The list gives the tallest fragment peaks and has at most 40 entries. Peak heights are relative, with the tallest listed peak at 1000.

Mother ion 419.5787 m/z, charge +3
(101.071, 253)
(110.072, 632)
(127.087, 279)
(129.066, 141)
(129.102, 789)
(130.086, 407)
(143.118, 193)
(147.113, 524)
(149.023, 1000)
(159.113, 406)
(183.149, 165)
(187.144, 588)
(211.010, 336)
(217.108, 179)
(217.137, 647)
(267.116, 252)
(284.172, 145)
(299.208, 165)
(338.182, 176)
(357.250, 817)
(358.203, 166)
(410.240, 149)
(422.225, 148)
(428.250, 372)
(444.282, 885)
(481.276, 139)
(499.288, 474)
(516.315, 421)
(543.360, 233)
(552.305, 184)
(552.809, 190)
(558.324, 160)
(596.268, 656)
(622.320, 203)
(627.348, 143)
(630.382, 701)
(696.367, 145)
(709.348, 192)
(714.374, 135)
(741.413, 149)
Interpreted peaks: immonium Q (101.071), y1-H2O (129.102), y1-NH3 (130.086), y1 (147.113), b3 (299.208), y3 (357.250), b4-H2O (410.240), b4 (428.250), y4 (444.282), b5-H2O (481.276), b5 (499.288), b6 (627.348), y6 (630.382), b7-H2O (696.367), b7 (714.374), y7-NH3 (741.413)
Proposed peptide: KAVEAQSVSPLK 0.99
Mods: none
Molecular formula: C55H97N15O18
Monoisotopic mass: 1255.7136 Da
Matched intensity: 45%
Order not shown by the fragments: K1-V3, P10-L11

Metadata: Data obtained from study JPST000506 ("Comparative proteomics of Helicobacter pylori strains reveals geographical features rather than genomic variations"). Experimental condition: organism: Helicobacter pylori. For digestion, trypsin was used.